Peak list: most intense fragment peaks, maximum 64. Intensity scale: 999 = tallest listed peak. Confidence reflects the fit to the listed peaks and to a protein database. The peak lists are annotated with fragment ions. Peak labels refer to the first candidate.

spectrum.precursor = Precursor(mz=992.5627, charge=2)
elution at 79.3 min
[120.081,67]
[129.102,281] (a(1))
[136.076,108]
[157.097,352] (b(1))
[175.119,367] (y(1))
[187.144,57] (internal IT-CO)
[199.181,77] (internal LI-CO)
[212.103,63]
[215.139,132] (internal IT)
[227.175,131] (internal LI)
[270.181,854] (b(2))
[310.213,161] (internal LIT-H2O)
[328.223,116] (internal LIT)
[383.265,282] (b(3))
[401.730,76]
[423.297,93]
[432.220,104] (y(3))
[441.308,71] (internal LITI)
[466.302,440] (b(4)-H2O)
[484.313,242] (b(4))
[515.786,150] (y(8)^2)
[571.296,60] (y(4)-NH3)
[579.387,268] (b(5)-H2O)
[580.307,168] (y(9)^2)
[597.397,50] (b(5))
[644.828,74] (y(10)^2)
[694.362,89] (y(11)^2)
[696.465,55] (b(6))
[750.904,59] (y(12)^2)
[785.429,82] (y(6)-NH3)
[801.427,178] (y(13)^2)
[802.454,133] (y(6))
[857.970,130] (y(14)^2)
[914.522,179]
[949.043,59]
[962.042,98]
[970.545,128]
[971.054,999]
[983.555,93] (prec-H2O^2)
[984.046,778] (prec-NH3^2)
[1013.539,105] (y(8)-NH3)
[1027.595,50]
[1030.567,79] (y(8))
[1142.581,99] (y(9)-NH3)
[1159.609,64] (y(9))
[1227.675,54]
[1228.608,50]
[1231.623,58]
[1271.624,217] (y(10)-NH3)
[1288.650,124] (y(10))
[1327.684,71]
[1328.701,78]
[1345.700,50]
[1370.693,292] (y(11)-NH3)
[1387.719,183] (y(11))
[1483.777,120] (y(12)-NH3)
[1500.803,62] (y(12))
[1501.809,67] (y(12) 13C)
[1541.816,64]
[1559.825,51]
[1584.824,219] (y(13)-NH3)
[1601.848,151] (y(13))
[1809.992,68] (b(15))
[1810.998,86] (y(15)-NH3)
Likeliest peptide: [Carbamyl]-ILITIVEEVETLRQER
ID confidence: near certain, 99%
Chemical formula: C86H150N24O29
Calculated mass: 1983.1001 Da
Explained intensity: 77%
Source protein: Plectin (PLEC, Q15149)
Position in protein: 3424-3439
Precursor neutral mass: 1983.111 Da

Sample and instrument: Taxonomy: Homo sapiens. The sample: clinical group: histologically normal; time: adult; material: natural killer cells; extract: basic reversed-phase peptide fractionation; method: basic reversed-phase fractionation, LTQ Orbitrap Elite; fraction: 27. For digestion, trypsin was used. MS/MS fragmentation: HCD.